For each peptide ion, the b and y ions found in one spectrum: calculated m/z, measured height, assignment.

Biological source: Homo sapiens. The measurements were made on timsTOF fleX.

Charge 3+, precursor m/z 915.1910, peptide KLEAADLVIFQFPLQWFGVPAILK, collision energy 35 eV
844.529:10000 y8
1158.667:6797 y10
953.567:6152 b9
950.522:5386 b16++
1030.608:5386 y9
1151.654:4614 y20++
1187.172:1666 y21++

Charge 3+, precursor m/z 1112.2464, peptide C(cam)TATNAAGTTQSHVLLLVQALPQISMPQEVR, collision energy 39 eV
1019.523:10000 b20++
1076.065:5107 b21++
919.975:4468 b18++
984.004:3760 b19++
854.974:3403 y15++
959.498:2766 y8
1184.609:1915 y10
846.414:1631 y7

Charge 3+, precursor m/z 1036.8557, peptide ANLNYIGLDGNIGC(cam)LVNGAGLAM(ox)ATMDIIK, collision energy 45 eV
1009.506:10000 y9
1315.664:9604 b13
974.494:6973 b9
1182.092:6445 y23++
1125.550:6187 y22++
925.962:5264 y18++
1122.590:4343 y10
938.469:3027 y8
720.396:1842 y6
1179.611:1448 y11
1348.676:1316 y26++

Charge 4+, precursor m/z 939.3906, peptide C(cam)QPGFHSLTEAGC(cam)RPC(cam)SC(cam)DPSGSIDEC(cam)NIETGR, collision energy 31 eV
1110.938:10000 b19++
1053.424:9092 b18++
978.431:7817 y8
1093.458:7637 y9
849.388:3818 y7
1028.462:1818 b9

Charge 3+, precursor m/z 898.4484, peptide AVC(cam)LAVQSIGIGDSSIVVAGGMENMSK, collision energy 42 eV
999.529:10000 b10
853.354:9150 y8
1023.460:8813 y10
1122.528:7456 y11
796.333:7290 y7
1040.506:6611 y21++
924.391:5762 y9
829.424:1694 b8

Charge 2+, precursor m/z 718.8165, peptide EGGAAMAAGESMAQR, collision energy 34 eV
1122.503:10000 y11
1051.466:5132 y10
1134.455:5132 b13
778.351:3157 y7
920.425:1974 y9
849.388:1578 y8

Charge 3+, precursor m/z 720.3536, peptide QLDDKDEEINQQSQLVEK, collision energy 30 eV
942.453:10000 b16++
715.326:9741 b6
1015.997:8203 y17++
1073.559:7822 y9
901.942:7690 y15++
959.455:6924 y16++
959.516:6284 y8
831.457:6025 y7
892.919:5259 b15++
1086.495:5127 b9
973.411:3845 b8

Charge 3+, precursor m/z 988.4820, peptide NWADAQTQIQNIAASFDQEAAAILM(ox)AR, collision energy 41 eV
1089.572:10000 y10
847.433:9523 y16++
1025.025:7774 y19++
961.514:7458 y9
832.471:1587 y8

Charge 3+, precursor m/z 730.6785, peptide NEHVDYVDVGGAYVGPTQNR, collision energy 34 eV
972.406:10000 b8
934.474:5767 y8
1119.554:5181 y11
1128.496:4890 b10
1185.517:4817 b11
857.379:4670 b7
1062.533:4600 y10
1071.474:3870 b9
1005.511:3723 y9
564.751:3140 b10++
771.411:1168 y7

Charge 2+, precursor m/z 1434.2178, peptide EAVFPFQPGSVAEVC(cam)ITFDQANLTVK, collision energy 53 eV
1159.578:10000 b11
1035.547:7031 y9
1060.510:5938 b10
1136.595:4688 y10
888.479:4531 y8
819.404:3750 b7

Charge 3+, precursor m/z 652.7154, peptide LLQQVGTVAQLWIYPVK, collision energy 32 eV
918.545:10000 y7
1038.594:8770 b10
910.536:6313 b9
839.499:5967 b8
1117.641:5967 y9
1151.678:3860 b11
1046.603:2456 y8

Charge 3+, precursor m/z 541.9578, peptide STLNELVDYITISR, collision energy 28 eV
872.436:10000 b8
545.257:8545 b5
966.525:6362 y8
867.457:3818 y7
1079.609:2000 y9
1035.499:1818 b9

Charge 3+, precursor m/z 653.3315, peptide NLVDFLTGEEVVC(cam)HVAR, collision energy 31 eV
865.930:10000 y15++
969.493:7168 y8
922.472:5332 y16++
803.430:3501 b7
1155.557:3333 y10

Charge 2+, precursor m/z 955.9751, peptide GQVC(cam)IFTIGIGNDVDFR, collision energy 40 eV
992.480:10000 y9
1089.576:6963 b10
765.353:5806 y6
1105.564:5444 y10
919.471:4019 b8
806.387:3928 b7
822.374:2142 y7
935.458:2142 y8
976.492:1875 b9